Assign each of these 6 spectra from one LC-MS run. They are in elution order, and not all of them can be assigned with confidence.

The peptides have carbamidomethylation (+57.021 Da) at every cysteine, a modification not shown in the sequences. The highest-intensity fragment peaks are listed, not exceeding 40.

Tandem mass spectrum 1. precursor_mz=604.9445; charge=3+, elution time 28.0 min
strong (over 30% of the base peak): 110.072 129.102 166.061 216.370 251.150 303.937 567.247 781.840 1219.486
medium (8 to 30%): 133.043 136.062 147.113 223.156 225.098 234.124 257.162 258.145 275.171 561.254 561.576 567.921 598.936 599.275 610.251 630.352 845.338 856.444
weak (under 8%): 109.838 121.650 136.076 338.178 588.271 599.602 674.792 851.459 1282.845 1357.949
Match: IHSGAKPYNCSYCQK
Estimated confidence: fairly confident
Elemental formula: C77H117N23O24S2
Calculated monoisotopic mass: 1811.8083 Da
Precursor error: +1.8 ppm
Matched intensity: 58%
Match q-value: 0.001
Assignments: 110.072 imm H, 129.102 y1-H2O, 133.043 imm C(cam), 136.076 imm Y, 147.113 y1, 223.156 a2, 251.150 b2, 257.162 y2-H2O, 258.145 y2-NH3, 275.171 y2, 338.178 b3, 567.247 y14³⁺, 598.936 p-H2O³⁺, 599.275 p-NH3³⁺, 610.251 y9²⁺, 781.840 y13²⁺, 845.338 y6, 1219.486 y9

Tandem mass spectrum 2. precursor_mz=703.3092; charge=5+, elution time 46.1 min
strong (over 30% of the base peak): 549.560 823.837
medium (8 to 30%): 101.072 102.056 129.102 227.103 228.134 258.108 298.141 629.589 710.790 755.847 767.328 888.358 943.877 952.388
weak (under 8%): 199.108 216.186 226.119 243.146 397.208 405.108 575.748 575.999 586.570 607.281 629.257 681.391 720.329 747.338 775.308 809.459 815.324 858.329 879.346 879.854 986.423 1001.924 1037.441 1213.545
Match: INKPEVQCEDPEAVQEPESCSEHRAECER
Estimated confidence: fairly confident
Elemental formula: C140H222N44O56S3
Calculated monoisotopic mass: 3511.5038 Da
Precursor error: +1.6 ppm
Matched intensity: 87%
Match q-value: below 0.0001
Assignments: 101.072 imm Q, 102.056 imm E, 199.108 int(PE-CO), 227.103 int(PE), 228.134 b2, 243.146 int(NK), 258.108 int(QE), 298.141 int(PEA), 397.208 int(PEAV), 405.108 int(CED), 549.560 y13³⁺, 607.281 b10²⁺, 681.391 b6, 710.790 y11²⁺, 720.329 b12²⁺, 747.338 b13-NH3²⁺, 755.847 b13²⁺, 767.328 y19³⁺, 775.308 y12²⁺, 809.459 b7, 815.324 y13-NH3²⁺, 823.837 y13²⁺, 879.346 y14-H2O²⁺, 879.854 y14-H2O²⁺ 13C, 888.358 y14²⁺, 943.877 y15-NH3²⁺, 952.388 y15²⁺, 1001.924 y16²⁺, 1037.441 y17²⁺, 1213.545 b10

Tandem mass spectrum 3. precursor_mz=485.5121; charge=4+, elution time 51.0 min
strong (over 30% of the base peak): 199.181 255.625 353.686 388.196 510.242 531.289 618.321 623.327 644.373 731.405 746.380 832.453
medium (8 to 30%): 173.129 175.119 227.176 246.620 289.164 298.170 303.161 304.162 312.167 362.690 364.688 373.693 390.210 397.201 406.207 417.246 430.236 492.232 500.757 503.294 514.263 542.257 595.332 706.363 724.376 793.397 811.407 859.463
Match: RRPGPHSPDPENLLTPR
Estimated confidence: tentative
Alternative assignments: GIFCSVIKFENLQDLR (doubtful)
The fragments do not clearly separate these candidates.
Assignments for the leading candidate: 175.119 y1, 500.757 b9²⁺
Looks chimeric with: RHESLTSLNLER (3+, m/z 485.60): 304.162 y2, 417.246 y3, 510.242 b4, 531.289 y4, 623.327 b5, 644.373 y5, 724.376 b6, 731.405 y6, 811.407 b7, 832.453 y7

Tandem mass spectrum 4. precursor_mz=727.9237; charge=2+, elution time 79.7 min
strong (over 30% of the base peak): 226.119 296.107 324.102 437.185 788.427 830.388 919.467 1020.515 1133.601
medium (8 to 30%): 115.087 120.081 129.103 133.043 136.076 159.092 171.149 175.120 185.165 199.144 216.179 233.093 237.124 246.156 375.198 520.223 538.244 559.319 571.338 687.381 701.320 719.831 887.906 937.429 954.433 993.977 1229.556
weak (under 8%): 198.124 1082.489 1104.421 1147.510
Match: ALELENDRLLLR
Estimated confidence: tentative
Alternative assignments: MRGQRSLLLGPAR (doubtful)
The fragments do not clearly separate these candidates.
Assignments for the leading candidate: 175.120 y1, 571.338 y9²⁺
Looks chimeric with: CYLTMTQALEAR (2+, m/z 728.85): 246.156 y2, 324.102 b2, 375.198 y3, 437.185 b3, 559.319 y5, 687.381 y6, 788.427 y7, 919.467 y8, 1020.515 y9, 1133.601 y10

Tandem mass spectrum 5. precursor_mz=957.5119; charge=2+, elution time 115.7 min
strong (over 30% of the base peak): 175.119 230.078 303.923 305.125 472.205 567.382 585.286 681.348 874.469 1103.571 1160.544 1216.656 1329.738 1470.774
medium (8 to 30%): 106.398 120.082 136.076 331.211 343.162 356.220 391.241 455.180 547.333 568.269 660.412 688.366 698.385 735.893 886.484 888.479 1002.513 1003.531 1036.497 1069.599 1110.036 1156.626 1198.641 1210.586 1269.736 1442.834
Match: DNLELILTQSVDEIGVR
Estimated confidence: confident
Elemental formula: C82H140N22O30
Calculated monoisotopic mass: 1913.0106 Da
Precursor error: -0.7 ppm
Matched intensity: 57%
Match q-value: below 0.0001
Assignments: 175.119 y1, 230.078 b2, 331.211 y3, 343.162 b3, 356.220 int(LEL), 455.180 b4-NH3, 472.205 b4, 568.269 b5-NH3, 585.286 b5, 681.348 b6-NH3, 688.366 y6, 698.385 b6, 874.469 y8, 1002.513 y9, 1103.571 y10, 1198.641 y11-H2O, 1216.656 y11, 1329.738 y12, 1442.834 y13

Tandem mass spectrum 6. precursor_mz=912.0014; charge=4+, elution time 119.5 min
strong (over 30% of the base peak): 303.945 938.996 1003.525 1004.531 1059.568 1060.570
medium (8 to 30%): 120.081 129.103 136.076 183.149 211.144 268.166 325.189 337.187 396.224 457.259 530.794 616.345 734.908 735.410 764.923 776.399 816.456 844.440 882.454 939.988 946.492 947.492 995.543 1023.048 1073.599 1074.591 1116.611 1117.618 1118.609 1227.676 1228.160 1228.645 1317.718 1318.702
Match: AMFPPHLEKPTLACIGLIQPLGSIFPTVELQAR
Estimated confidence: fairly confident
Elemental formula: C168H270N42O44S2
Calculated monoisotopic mass: 3643.9623 Da
Precursor error: +3.9 ppm
Matched intensity: 37%
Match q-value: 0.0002
Assignments: 120.081 imm F, 183.149 int(PL-CO), 211.144 int(PL), 268.166 int(PLG), 396.224 int(QPLG), 457.259 y8²⁺, 530.794 y9²⁺, 616.345 y5, 776.399 b7-H2O, 816.456 y7, 882.454 b16²⁺, 938.996 b17²⁺, 995.543 b18²⁺, 1059.568 b19²⁺, 1228.160 b23-NH3²⁺, 1317.718 y12

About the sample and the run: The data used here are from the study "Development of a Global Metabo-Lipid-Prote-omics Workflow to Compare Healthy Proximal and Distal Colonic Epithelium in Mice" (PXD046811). Derived from Mus musculus. Sample details: genotype: wild type; health: healthy. Digestion of the proteins employed trypsin. Instrument used: Q Exactive HF-X. Fragmentation used: HCD.